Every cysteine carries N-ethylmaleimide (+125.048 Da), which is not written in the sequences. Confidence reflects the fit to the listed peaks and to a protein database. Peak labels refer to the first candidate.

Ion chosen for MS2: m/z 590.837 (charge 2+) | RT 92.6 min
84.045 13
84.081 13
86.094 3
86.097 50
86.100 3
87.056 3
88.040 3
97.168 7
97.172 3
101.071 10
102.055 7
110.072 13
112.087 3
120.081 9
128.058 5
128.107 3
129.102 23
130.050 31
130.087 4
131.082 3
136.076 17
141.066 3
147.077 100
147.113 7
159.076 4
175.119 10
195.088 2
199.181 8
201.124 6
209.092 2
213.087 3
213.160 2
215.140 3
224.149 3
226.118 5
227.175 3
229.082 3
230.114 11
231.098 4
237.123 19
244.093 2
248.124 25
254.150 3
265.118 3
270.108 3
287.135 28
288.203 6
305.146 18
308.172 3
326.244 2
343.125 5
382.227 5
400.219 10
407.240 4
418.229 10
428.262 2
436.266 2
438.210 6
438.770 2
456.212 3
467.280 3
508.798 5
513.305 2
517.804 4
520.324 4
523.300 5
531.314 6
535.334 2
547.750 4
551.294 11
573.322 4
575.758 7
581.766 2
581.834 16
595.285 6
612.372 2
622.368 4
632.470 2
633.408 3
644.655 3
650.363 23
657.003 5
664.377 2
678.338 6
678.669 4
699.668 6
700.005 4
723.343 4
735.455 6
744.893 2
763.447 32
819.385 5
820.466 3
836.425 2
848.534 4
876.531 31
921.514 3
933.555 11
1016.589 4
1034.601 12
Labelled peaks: y1 +Q 147.077, y2 +T 248.124, y3 +G 305.146, y4 +I 418.229, y5 +I 531.314, b4 438.210, b5 +L 551.294, b6 +V 650.363, b7 +I 763.447, b7(2+) 382.227, b8 +I 876.531, b8(2+) 438.770, b9 +G 933.555, b9(2+) 467.280, b10 +T 1034.601, b10(2+) 517.804, y1-NH3 130.050, y2-H2O 230.114, y2-NH3 231.098, y3-H2O 287.135, y4-H2O 400.219, y5-H2O 513.305, y6-H2O 612.372, b2-H2O 226.118, b10-H2O 1016.589, b10-H2O(2+) 508.798, a1 88.040, a5 523.300, a6 622.368, a7 735.455, a8 848.534, precursor-H2O(2+) 581.834, int. GT-CO 131.082, int. GT-H2O 141.066, int. GT 159.076, int. GH 195.088, int. II-CO 199.181, int. LV 213.160, int. II 227.175, int. GHL 308.172, int. LVI 326.244, int. GHLV 407.240, int. KGHL 436.266, Q-NH3 immonium 84.045, K-NH3 immonium 84.081, L/I immonium 86.097, Q immonium 101.071, H immonium 110.072
Proposed sequence: DKGHLVIIGTQ - 99%
Formula: C52H89N15O16
Bonds covered: 7 of 10
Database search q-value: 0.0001
Precursor neutral mass: 1179.659 Da
Order taken from the database: D1-H4

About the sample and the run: Organism(s): Drosophila melanogaster. Experimental condition: strain: S2R+; material: cells; genotype: control knockdown (lacZ dsRNA). Protease for the digest: trypsin. Instrument: Q Exactive Plus, HCD.